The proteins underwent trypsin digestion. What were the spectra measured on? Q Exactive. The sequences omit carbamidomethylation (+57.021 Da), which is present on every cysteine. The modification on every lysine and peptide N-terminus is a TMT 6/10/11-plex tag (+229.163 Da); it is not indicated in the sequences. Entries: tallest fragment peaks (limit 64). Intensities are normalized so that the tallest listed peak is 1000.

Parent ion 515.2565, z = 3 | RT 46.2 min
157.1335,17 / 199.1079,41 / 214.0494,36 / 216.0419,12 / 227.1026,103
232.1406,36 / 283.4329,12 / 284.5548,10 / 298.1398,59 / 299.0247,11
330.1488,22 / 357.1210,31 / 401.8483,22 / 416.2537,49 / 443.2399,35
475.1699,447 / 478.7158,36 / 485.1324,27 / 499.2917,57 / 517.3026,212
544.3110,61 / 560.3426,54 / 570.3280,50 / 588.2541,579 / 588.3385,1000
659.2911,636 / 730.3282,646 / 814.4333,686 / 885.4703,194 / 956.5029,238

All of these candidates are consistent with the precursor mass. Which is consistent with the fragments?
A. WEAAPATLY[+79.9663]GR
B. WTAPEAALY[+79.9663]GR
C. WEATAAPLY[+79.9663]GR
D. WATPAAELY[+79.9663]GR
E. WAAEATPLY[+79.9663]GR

Answer: B, WTAPEAALY[+79.9663]GR.

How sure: near certain
Ion assignments: {"232.1406": "y2 +GR", "475.1699": "y3 +Y[+79.9663]", "588.2541": "y4 +L", "659.2911": "y5 +A", "330.1488": "y5^2", "730.3282": "y6 +A", "478.7158": "y8^2 +PE", "416.2537": "b1 +W", "517.3026": "b2 +T", "588.3385": "b3 +A", "814.4333": "b5 +PE", "885.4703": "b6 +A", "956.5029": "b7 +A", "499.2917": "b2-H2O", "570.3280": "b3-H2O", "560.3426": "a3", "199.1079": "int(PE-CO)", "227.1026": "int(PE)", "298.1398": "int(APE)", "357.1210": "int(LY[+79.9663])", "216.0419": "imm Y(ph)"}